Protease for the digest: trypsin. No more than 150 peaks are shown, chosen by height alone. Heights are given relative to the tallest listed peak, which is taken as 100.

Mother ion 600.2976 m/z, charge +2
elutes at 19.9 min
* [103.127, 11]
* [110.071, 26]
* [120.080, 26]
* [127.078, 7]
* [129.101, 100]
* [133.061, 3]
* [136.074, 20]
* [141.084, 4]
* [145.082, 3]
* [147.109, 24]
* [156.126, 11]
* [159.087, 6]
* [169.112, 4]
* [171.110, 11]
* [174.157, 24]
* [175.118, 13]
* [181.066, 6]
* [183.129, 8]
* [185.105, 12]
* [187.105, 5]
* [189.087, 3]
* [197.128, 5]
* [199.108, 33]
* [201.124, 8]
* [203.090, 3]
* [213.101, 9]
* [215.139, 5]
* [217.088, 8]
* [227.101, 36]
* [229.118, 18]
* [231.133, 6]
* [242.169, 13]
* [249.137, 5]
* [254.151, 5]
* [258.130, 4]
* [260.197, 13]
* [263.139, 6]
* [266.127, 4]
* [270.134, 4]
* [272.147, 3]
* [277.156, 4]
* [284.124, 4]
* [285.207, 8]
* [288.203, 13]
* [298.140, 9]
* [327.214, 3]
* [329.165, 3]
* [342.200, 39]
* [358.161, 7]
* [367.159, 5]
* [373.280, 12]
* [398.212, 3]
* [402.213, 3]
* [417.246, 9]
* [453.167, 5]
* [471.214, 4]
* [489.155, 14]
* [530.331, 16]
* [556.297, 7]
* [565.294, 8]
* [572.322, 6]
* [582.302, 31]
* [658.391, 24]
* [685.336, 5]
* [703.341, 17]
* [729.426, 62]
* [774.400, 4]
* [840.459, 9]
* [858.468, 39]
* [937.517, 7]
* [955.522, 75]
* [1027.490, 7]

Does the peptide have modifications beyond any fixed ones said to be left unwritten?
No, nothing to report.

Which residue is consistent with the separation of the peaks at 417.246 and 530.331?
The peaks are 113.085 apart, matching leucine or isoleucine (L/I) with residue mass 113.084.

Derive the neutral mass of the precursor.
The value is 1198.581 Da, the product of (m/z − 1.00728) and 2.

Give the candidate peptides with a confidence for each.
1. EDPEAQIELR | firm

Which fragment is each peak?
175.118 (y1); 288.203 (y2); 298.140 (int PEA); 417.246 (y3); 453.167 (b4-H2O); 530.331 (y4); 658.391 (y5); 729.426 (y6); 840.459 (y7-H2O); 858.468 (y7); 937.517 (y8-H2O); 955.522 (y8)

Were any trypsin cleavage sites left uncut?
None present.

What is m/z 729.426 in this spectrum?
The peak at m/z 729.426 comes from y6, that is, the last 6 residues (AQIELR), charge 1+.